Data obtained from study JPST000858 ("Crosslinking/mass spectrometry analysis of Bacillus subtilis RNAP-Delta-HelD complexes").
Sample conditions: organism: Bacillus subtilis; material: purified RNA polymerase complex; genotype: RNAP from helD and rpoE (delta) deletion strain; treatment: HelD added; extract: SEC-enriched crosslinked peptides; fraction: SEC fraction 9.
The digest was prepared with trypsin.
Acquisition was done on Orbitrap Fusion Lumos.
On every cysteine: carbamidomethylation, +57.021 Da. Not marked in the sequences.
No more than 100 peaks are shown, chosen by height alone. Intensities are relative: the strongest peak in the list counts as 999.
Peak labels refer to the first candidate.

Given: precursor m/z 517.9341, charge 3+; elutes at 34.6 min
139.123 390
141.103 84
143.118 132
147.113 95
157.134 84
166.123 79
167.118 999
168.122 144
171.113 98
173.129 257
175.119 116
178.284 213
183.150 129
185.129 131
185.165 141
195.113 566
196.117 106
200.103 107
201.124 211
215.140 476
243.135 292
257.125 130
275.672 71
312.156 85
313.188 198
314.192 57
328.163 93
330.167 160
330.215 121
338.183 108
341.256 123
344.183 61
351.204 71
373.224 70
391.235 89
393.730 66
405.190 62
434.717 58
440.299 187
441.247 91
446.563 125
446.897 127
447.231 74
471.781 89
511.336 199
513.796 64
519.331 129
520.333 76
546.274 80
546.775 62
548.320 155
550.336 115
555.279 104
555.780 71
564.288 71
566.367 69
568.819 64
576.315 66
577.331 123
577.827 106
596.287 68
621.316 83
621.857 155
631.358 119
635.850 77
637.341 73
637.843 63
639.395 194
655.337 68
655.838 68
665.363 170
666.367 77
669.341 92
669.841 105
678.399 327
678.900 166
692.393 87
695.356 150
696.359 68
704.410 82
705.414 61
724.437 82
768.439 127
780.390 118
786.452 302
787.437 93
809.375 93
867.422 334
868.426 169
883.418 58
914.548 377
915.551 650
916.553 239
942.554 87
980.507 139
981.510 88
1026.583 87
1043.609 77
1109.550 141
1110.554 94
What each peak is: y1 147.113 | y3 351.204 | y5 550.336 | y5++ 275.672 | y6 665.363 | y7 780.390 | y8 867.422 | y9 980.507 | y10 1109.550 | y10++ 555.279 | y12++ 655.337 | b2 243.135 | b3 344.183 | y10-H2O++ 546.274 | a2 215.140 | y10-H2O++ iso1 546.775 | y10++ iso1 555.780 | y12++ iso1 655.838 | y6 iso1 666.367 | y8 iso1 868.426 | y9 iso1 981.510 | y10 iso1 1110.554
Proposed peptides:
* IETVEISDDAKFGK, probability 99%
Calculated mass: 1550.7828 Da | Precursor mass error: -1.5 ppm | Bond coverage: 10 of 13 | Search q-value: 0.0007 | Order taken from the database: I1-E2, A10-K11, F12-G13